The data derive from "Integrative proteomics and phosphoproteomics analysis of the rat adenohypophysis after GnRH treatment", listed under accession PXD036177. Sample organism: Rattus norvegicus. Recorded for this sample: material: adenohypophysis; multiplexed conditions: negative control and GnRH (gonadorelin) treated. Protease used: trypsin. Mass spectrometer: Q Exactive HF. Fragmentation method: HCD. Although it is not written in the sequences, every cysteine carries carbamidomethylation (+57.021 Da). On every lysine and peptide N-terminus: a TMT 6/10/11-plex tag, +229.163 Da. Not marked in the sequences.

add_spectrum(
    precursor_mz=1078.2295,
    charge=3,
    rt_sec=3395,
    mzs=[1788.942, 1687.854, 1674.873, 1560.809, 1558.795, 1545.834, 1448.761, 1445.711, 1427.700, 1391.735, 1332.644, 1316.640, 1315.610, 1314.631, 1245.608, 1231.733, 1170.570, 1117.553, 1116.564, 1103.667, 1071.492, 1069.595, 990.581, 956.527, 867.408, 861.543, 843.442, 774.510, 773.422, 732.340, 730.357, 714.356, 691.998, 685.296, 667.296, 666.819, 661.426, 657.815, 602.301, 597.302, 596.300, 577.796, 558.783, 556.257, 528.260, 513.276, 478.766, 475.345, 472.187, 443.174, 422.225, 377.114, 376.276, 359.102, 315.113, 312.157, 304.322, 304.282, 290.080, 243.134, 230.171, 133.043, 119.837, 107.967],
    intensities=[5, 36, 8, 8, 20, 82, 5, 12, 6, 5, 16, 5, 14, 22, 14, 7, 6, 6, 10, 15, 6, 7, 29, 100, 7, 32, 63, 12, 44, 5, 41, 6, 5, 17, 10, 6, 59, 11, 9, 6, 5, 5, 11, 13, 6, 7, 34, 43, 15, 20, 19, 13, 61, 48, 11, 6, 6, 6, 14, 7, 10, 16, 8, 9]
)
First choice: DEGAQLLCESLLEPGCQLESLWVK - 0.99
Elemental formula: C136[13C]8H232N32[15N]2O45S2
Calculated monoisotopic mass: 3231.6561 Da
Matched intensity: 79%
Backbone bonds with an ion: 19 of 23
Stretches of unproven order: D1-A4, G15-C16
Assignments: 376.276 y(1), 475.345 y(2), 661.426 y(3), 774.510 y(4), 861.543 y(5), 990.581 y(6), 1103.667 y(7), 1231.733 y(8), 1448.761 y(10), 1545.834 y(11), 773.422 y(11)^2+, 1674.873 y(12), 602.301 b(4), 730.357 b(5), 843.442 b(6), 956.527 b(7), 1116.564 b(8), 1245.608 b(9), 1332.644 b(10), 1445.711 b(11), 1558.795 b(12), 1687.854 b(13), 1314.631 b(10)-H2O, 1315.610 b(10)-NH3, 1427.700 b(11)-H2O, 243.134 int LE, 290.080 int CE, 315.113 int PGC, 359.102 int CES-H2O, 377.114 int CES, 443.174 int PGCQ, 556.257 int PGCQL, 685.296 int PGCQLE, 133.043 C(cam) immonium, 230.171 intact tag